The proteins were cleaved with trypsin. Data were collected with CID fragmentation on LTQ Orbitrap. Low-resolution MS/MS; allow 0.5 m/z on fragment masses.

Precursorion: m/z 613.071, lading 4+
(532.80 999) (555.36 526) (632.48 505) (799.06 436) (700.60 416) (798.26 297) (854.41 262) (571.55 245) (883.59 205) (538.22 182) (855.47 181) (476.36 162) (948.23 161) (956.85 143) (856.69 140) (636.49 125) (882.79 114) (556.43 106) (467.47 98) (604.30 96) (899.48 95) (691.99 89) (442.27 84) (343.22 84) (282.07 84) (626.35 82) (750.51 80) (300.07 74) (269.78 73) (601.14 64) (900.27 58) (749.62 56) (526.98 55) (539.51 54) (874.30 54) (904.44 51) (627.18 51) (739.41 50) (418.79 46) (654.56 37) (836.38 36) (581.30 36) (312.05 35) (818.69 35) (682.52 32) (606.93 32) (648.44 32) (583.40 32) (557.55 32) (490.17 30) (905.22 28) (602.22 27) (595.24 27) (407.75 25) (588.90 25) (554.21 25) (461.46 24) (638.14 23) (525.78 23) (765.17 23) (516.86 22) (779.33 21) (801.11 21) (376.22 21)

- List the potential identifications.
  1. [+229.1629]-VLLPSDPVQEGRDEFPEHR (confidence 0.99)

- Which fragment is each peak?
  312.05 [y2+]; 538.22 [y4+]; 343.22 [y5++]; 636.49 [y10++]; 700.60 [y11++]; 798.26 [y13++]; 532.80 [y13+++]; 899.48 [y15++]; 632.48 [y16+++]; 442.27 [b2+]; 555.36 [b3+]; 739.41 [b5+]; 854.41 [b6+]; 476.36 [b7++]; 882.79 [b14++]; 956.85 [b15++]; 948.23 [y16++ or b15-NH3++]; 556.43 [b3+ iso1]; 855.47 [b6+ iso1]

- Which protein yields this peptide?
  Histone-lysine N-methyltransferase, H3 lysine-36 specific (NSD1, Q96L73), residues 1189 to 1207.

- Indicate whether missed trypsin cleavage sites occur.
  The missed-cleavage count is 1, with no cut after R12.

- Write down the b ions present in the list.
  b2, b3, b5, b6, b7, b14 and b15.